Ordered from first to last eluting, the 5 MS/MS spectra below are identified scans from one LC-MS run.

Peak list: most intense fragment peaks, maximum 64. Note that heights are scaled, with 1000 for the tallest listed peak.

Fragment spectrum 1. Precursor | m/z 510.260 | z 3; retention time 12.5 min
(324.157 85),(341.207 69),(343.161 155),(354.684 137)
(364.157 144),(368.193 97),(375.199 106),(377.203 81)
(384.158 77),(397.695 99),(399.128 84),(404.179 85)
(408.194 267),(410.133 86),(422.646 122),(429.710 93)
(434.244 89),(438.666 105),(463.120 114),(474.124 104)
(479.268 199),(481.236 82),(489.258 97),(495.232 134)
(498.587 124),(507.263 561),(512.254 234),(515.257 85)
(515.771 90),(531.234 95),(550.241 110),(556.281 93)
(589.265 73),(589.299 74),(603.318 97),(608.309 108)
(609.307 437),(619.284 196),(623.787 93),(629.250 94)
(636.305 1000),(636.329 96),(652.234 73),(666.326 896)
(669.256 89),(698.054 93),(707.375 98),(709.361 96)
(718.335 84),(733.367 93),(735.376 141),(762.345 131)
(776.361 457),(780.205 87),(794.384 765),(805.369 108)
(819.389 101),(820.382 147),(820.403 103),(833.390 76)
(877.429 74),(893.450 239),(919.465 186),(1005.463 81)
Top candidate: HGVNVEVQGPHEAR (0.99)
Calculated mass: 1527.7542 Da; Precursor neutral mass: 1527.758 Da
Fragment ions:
int. NVE: 343.161
int. PHE: 364.157
b7++: 368.193
y3: 375.199
y7++: 397.695
b4: 408.194
a5: 479.268
b5-H2O: 489.258
y4-NH3: 495.232
b5: 507.263
y4: 512.254
a6: 608.309
y5: 609.307
b6-NH3: 619.284
b6: 636.305
y6: 666.326
a7: 707.375
b7: 735.376
y7: 794.384
y8: 893.450
y9-NH3: 1005.463

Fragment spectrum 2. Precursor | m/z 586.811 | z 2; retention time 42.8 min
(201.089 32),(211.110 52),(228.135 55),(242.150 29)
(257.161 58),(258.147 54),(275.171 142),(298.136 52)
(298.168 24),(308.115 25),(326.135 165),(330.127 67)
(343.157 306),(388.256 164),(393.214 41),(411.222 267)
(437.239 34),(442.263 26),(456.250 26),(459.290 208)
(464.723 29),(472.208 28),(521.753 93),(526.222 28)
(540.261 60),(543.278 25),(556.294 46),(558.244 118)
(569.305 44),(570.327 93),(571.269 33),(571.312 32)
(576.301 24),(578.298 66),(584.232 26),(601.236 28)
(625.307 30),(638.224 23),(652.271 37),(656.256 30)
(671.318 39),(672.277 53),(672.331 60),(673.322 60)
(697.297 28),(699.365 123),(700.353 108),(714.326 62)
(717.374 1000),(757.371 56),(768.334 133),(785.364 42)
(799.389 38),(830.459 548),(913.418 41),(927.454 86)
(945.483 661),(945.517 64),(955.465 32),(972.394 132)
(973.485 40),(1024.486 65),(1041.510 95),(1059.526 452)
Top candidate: LNDLEEALQK (0.99)
Calculated mass: 1171.6085 Da; Precursor neutral mass: 1171.607 Da
Fragment ions:
b2-NH3: 211.110
b2: 228.135
int. LQ: 242.150
y2-H2O: 257.161
y2-NH3: 258.147
y2: 275.171
b3-NH3: 326.135
int. EEA: 330.127
b3: 343.157
y3: 388.256
y4-NH3: 442.263
y4: 459.290
y9-NH3++: 521.753
y5-H2O: 570.327
y5-NH3: 571.312
precursor-NH3++: 578.298
b6-NH3: 697.297
y6-H2O: 699.365
y6-NH3: 700.353
b6: 714.326
y6: 717.374
a7: 757.371
b7-NH3: 768.334
b7: 785.364
y7: 830.459
y8: 945.483
y9-H2O: 1041.510
y9: 1059.526

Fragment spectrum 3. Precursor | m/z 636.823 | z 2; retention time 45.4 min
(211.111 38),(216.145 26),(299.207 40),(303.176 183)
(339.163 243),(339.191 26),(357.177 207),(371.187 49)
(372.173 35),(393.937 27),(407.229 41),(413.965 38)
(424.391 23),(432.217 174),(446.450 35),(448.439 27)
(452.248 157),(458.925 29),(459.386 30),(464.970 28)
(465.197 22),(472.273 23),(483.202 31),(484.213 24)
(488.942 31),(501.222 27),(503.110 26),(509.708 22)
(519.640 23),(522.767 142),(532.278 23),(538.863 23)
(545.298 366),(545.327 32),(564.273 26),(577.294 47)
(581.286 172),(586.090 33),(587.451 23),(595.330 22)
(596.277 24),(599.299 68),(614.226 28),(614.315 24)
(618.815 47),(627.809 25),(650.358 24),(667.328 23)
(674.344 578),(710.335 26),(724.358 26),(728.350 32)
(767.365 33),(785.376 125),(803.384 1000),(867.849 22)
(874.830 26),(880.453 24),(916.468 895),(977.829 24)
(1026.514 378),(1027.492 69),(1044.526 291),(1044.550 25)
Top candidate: EVQLEELEAGR (0.99)
Calculated mass: 1271.6357 Da; Precursor neutral mass: 1271.631 Da
Fragment ions:
y3: 303.176
b3-H2O: 339.163
b3: 357.177
int. LEE: 372.173
y4: 432.217
b4-H2O: 452.248
y9++: 522.767
y5: 545.298
b5-H2O: 581.286
b5: 599.299
y6: 674.344
b6-H2O: 710.335
y7-H2O: 785.376
y7: 803.384
y8: 916.468
y9-H2O: 1026.514
y9-NH3: 1027.492
y9: 1044.526

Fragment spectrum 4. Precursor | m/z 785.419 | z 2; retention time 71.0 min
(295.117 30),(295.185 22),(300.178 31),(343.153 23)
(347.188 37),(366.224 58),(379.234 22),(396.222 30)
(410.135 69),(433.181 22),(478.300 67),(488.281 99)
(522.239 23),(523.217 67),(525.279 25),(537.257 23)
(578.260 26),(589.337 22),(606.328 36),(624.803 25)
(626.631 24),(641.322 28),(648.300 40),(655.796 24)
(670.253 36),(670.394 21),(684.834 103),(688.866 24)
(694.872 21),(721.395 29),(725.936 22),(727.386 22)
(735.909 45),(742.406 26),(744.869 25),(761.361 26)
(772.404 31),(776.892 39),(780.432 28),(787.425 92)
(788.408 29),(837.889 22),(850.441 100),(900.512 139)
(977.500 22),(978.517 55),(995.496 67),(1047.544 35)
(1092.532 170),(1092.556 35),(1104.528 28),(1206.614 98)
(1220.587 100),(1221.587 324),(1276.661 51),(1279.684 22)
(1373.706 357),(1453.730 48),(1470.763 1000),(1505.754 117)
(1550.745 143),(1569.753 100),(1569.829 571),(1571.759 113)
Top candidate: VPPAINQFTQALDR (0.90)
Calculated mass: 1568.8311 Da; Precursor neutral mass: 1568.823 Da
Fragment ions:
int. PPAI: 379.234
int. PAIN: 396.222
b5: 478.300
y13-NH3++: 727.386
y7: 850.441
y9: 1092.532
y11: 1276.661
y12: 1373.706
y13-NH3: 1453.730
y13: 1470.763
precursor: 1569.829

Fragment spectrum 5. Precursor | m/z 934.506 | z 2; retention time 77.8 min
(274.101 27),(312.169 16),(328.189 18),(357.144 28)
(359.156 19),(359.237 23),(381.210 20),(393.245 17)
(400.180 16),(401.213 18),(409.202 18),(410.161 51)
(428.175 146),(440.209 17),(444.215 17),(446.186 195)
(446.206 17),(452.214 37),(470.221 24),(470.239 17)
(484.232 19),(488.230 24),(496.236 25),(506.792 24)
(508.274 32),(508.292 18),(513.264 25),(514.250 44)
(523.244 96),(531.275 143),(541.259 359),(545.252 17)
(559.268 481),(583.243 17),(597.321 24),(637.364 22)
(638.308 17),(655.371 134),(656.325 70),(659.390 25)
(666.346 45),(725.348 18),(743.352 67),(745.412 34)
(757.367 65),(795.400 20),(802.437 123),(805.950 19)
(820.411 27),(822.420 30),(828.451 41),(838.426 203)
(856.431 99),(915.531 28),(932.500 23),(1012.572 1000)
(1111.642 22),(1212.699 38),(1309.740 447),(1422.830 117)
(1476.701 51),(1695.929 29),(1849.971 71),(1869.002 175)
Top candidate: TASADLPTVPLGSAVEAIR (0.99)
Calculated mass: 1867.0051 Da; Precursor neutral mass: 1866.997 Da
Fragment ions:
int. SAD: 274.101
y3: 359.237
b5-H2O: 428.175
b5: 446.186
y10++: 506.792
a6: 531.275
b6-H2O: 541.259
b6: 559.268
b7-H2O: 638.308
y13++: 655.371
b7: 656.325
y7: 745.412
b8: 757.367
y8: 802.437
b9-H2O: 838.426
b9: 856.431
y9: 915.531
y10: 1012.572
y11: 1111.642
y12: 1212.699
y13: 1309.740
y14: 1422.830
y17: 1695.929

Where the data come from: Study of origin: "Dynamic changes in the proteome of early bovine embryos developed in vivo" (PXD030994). Sample species: Bos taurus. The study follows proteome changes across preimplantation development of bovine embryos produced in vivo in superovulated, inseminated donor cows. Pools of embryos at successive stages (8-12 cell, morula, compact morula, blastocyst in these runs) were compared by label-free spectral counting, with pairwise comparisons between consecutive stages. Proteins were cut into peptides with trypsin. Tandem mass spectra were obtained on timsTOF Pro.